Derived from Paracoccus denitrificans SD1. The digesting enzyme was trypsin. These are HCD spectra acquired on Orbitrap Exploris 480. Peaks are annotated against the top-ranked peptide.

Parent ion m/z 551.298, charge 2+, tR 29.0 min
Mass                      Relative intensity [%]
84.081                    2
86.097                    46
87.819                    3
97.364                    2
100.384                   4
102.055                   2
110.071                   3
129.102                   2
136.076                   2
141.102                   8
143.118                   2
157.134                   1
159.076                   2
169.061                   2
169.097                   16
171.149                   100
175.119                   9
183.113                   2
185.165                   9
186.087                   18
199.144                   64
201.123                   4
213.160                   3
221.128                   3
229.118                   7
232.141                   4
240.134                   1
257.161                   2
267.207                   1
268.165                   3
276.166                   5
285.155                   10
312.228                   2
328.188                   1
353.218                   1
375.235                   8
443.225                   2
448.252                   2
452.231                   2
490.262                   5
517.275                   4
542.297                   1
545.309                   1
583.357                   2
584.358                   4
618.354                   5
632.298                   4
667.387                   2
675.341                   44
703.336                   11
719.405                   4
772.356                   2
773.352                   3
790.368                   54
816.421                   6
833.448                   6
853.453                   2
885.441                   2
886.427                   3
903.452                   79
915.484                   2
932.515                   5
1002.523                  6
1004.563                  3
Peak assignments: 175.119: y1 +R, 276.166: y2 +T, 375.235: y3 +V, 490.262: y4 +D, 675.341: y6 +GQ, 790.368: y7 +D, 903.452: y8 +I, 452.231: y8++, 1002.523: y9 +V, 199.144: b2 +VV, 312.228: b3 +I, 772.356: y7-H2O, 885.441: y8-H2O, 886.427: y8-NH3, 443.225: y8-H2O++, 171.149: a2, 542.297: prec-H2O++, 183.113: internal VT-H2O, 185.165: internal VI-CO, 186.087: internal GQ, 201.123: internal VT, 213.160: internal VI, 229.118: internal ID, 328.188: internal VID, 86.097: imm(L/I)
Candidate sequences:
1. VVIDGQDVTR (prob. 0.99)
Formula: C46H80N14O17
Theoretical neutral mass: 1100.5826 Da
Matched intensity: 77%
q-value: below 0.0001
From protein: ABC transporter related protein (Pden_0832, A1B0A0)
Precursor neutral mass: 1100.581 Da